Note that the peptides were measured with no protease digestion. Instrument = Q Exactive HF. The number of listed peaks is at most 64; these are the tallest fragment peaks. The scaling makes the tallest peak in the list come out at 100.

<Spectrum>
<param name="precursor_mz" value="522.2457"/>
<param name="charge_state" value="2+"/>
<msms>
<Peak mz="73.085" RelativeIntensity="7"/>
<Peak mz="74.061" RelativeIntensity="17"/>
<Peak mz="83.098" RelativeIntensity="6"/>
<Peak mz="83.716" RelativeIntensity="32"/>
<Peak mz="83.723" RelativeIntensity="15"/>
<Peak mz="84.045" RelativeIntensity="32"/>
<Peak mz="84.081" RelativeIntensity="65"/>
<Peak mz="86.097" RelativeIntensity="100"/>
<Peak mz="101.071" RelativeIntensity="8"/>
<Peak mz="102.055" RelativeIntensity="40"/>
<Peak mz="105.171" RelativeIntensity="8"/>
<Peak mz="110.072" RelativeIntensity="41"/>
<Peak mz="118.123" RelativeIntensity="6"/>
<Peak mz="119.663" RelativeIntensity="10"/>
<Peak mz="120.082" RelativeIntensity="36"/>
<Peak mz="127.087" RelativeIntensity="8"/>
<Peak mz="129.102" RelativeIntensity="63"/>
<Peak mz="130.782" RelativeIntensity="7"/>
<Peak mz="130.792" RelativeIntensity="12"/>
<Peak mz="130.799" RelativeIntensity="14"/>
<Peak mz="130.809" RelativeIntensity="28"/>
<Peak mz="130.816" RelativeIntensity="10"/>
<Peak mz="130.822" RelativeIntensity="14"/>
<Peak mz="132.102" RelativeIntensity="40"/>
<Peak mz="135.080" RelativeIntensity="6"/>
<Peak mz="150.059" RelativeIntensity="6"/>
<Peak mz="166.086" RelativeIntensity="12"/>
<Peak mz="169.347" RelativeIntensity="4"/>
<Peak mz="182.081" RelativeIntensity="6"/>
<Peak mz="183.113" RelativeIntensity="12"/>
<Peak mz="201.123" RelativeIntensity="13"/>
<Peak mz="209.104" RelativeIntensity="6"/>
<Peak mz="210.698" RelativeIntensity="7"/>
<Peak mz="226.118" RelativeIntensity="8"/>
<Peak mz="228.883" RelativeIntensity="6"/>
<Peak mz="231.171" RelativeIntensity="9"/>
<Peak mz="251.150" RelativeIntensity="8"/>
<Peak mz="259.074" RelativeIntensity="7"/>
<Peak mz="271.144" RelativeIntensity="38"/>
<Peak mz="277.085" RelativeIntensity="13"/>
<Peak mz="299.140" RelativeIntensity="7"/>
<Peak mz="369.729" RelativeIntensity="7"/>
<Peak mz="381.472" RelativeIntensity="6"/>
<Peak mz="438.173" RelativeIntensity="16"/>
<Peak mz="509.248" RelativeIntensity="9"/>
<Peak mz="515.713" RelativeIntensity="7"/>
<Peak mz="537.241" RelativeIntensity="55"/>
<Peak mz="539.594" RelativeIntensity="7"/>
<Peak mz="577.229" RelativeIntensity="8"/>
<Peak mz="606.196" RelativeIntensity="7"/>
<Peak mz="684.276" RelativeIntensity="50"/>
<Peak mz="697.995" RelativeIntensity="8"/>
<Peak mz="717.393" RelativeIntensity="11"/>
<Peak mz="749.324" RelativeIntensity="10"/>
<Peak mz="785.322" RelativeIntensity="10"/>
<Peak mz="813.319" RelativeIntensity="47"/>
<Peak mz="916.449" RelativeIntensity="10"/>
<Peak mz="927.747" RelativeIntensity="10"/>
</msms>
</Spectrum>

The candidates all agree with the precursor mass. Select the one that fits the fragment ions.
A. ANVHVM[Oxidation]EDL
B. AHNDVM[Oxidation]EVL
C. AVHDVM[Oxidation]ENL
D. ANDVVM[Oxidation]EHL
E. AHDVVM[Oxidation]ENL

AHNDVM[Oxidation]EVL, listed as B. A count of matched b and y ions gives 1 for A, 7 for B, 1 for C, 1 for D and 2 for E.

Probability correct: 99%
Explained peaks: 84.05 -> imm. E-H2O, 86.10 -> imm. L/I, 102.06 -> imm. E, 110.07 -> imm. H, 132.10 -> y1, 209.10 -> b2, 231.17 -> y2, 438.17 -> b4, 509.25 -> a5, 537.24 -> b5, 684.28 -> b6, 749.32 -> b7-CH4SO, 785.32 -> a7, 813.32 -> b7